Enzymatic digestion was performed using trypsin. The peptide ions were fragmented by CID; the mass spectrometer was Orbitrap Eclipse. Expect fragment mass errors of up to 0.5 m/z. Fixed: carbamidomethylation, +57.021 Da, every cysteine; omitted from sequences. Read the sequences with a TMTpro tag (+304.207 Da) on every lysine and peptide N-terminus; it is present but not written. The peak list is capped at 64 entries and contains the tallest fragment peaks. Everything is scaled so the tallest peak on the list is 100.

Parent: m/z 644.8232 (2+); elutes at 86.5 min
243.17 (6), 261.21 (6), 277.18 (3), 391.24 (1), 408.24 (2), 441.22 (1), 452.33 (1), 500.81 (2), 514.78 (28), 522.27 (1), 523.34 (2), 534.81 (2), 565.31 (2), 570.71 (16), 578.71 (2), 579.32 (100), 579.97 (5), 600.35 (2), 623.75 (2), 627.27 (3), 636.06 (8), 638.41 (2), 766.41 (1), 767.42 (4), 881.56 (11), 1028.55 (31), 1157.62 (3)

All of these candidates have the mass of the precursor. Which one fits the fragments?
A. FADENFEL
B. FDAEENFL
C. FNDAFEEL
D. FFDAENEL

Option A.

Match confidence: 99%
Annotation:
b6 1028.55
b5 881.56
prec-H2O 2+ 636.06
y2 261.21
y2-H2O 243.17
b4 767.42
b7 1157.62
b2 523.34
y3 408.24
b3 638.41
b1 452.33